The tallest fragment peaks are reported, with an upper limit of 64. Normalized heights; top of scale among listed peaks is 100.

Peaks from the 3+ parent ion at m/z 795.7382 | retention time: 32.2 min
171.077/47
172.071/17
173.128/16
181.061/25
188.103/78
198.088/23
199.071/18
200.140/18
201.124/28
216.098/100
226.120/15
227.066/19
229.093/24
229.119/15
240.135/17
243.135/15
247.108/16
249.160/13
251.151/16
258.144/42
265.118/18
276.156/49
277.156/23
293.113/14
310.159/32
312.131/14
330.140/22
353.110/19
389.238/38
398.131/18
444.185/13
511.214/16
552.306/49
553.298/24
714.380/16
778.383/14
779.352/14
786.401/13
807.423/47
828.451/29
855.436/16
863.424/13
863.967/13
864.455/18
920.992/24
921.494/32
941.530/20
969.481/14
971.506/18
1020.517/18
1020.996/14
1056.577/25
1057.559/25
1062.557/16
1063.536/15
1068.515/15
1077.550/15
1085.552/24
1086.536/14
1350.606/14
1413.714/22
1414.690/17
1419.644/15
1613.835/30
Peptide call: NTNNTNISLNDKDIYIYIEK (very high)
Modifications: none; Calculated mass: 2384.1860 Da; Bond coverage: 14 of 19; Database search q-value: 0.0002; Order taken from the database: N1-T2, S8-L9, D11-K12, Y15-I16, E19-K20
Interpreted peaks:
mz,ion
173.128,internal IS-CO
188.103,a2
198.088,b2-H2O
199.071,b2-NH3
201.124,internal IS
216.098,b2
229.093,internal NN
229.119,internal DI
243.135,internal IE
249.160,internal IY-CO
258.144,y2-H2O
276.156,y2
277.156,internal IY
312.131,b3-H2O
330.140,b3
389.238,y3
444.185,b4
552.306,y4
553.298,internal IYIY
807.423,y13^2+
828.451,y6
863.967,y14^2+
920.992,y15^2+
921.494,y15^2+ M+1
941.530,y7
971.506,y16^2+
1056.577,y8
1068.515,b10-H2O
1085.552,y18^2+
1086.536,b10
1413.714,y11
1613.835,y13

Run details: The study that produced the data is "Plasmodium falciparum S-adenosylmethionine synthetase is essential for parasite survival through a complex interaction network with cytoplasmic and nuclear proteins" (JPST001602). Biotin labelling (50 µM); streptavidin bead enrichment; SP3 tryptic digestion; nanoLC on HSS-T3 C18 with a 40-min gradient; Orbitrap Exploris 480 positive-mode DDA Top10; label-free quantification in MaxQuant; three technical replicates. Sample details: organism: Plasmodium falciparum; strain: NF54; extract: streptavidin pull-down of biotinylated proteins; method: nanoLC-MS/MS Orbitrap Exploris 480 DDA positive mode. Digestion was done with trypsin. Fragmented using HCD.